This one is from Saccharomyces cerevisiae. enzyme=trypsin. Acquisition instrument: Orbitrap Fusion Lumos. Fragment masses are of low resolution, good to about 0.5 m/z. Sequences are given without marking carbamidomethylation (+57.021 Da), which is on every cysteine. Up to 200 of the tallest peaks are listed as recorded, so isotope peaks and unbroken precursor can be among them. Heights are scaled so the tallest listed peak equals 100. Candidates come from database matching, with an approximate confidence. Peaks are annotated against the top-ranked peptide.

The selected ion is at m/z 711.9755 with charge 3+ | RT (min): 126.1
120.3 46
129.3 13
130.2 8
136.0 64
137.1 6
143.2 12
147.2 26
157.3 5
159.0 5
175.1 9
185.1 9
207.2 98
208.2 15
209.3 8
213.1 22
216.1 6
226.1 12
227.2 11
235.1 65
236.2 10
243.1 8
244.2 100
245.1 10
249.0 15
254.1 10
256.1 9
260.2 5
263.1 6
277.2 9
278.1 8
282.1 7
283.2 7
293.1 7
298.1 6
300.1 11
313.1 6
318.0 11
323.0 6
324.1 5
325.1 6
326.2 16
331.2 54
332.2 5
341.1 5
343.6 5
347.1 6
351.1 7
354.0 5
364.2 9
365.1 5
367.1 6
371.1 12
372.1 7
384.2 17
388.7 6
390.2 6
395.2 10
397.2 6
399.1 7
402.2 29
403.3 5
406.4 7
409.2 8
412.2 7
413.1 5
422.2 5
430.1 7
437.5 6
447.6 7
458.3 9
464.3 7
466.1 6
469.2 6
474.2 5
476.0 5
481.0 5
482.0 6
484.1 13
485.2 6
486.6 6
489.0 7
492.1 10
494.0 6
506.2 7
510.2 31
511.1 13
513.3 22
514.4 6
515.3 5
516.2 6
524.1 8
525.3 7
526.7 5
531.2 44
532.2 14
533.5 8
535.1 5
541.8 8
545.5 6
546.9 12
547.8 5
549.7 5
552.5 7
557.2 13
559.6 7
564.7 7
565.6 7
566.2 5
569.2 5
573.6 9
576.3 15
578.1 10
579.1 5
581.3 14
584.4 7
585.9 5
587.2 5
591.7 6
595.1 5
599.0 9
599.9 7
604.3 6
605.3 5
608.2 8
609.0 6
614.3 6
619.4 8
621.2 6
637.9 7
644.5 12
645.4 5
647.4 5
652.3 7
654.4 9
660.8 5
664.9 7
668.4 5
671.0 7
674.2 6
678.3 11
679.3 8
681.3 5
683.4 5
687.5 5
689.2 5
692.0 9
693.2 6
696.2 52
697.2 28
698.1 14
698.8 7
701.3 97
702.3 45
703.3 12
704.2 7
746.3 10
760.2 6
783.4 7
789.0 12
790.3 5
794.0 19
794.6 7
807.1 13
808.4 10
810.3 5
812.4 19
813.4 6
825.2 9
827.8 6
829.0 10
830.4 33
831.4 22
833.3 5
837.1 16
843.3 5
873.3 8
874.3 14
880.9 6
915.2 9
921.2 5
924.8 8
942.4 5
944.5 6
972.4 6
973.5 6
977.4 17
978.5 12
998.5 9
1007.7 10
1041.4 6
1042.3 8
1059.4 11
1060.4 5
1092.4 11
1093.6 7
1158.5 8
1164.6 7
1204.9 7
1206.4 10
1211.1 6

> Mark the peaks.
147.2 -> y1 +K, 244.2 -> y2 +P, 331.2 -> y3 +S, 402.2 -> y4 +A, 531.2 -> y5 +E, 701.3 -> y7 +GI, 830.4 -> y8 +E, 977.4 -> y9 +F, 546.9 -> y10++ +D, 235.1 -> b2 +AY, 364.2 -> b3 +E, 576.3 -> b5 +PD, 1042.3 -> b9, 384.2 -> y4-H2O, 683.4 -> y7-H2O, 812.4 -> y8-H2O, 873.3 -> b8-H3PO4, 1059.4 -> b10-H3PO4, 207.2 -> a2, 120.3 -> Imm-F, 136.0 -> Imm-Y, 403.3 -> y4 13C, 532.2 -> y5 13C, 702.3 -> y7 13C, 813.4 -> y8-H2O 13C, 831.4 -> y8 13C, 978.5 -> y9 13C, 1060.4 -> b10-H3PO4 13C

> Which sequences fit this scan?
AYEPDLS(ph)DADFEGIEASPK [99%]

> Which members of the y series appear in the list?
y1, y2, y3, y4, y5, y7, y8, y9 and y10.

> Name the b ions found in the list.
b2, b3, b5 and b9.